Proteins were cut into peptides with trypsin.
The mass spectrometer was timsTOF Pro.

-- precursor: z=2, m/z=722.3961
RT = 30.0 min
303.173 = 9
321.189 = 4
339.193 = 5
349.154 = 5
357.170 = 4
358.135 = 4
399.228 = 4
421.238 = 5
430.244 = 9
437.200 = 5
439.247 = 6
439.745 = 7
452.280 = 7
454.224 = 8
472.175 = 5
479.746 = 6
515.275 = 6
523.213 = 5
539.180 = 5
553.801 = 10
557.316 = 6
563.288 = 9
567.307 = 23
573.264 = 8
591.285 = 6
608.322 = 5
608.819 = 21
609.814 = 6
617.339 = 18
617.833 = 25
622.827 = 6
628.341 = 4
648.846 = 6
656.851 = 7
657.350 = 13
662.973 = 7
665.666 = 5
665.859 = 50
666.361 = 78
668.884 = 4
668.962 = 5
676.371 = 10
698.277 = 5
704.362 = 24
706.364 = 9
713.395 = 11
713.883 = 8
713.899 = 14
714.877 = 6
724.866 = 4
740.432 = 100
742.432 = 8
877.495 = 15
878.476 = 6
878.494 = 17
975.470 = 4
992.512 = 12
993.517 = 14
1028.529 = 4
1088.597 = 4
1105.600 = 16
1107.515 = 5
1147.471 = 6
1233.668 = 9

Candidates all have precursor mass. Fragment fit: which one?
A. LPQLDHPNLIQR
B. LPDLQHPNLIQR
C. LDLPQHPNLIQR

Option A.

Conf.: high, 99%
Ions assigned: {"740.43": "y6+", "666.36": "y11++ isotope", "665.86": "y11++", "704.36": "b6+", "567.31": "b5+", "608.82": "y10-NH3++", "617.34": "y10++", "878.49": "y7+ isotope", "1105.60": "y9+", "877.50": "y7+", "713.90": "parent-NH3++", "993.52": "y8+ isotope", "657.35": "y11-NH3++", "992.51": "y8+", "713.40": "parent-H2O++", "676.37": "a6+", "1233.67": "y10+", "303.17": "y2+", "454.22": "int. PQLD", "656.85": "y11-H2O++", "452.28": "b4+", "439.75": "y7++ isotope", "591.29": "int. PQLDH", "439.25": "y7++", "608.32": "y10-H2O++", "339.19": "b3+", "357.17": "int. QLD", "399.23": "y3-NH3+", "975.47": "y8-NH3+", "1028.53": "b9+", "321.19": "b3-H2O+"}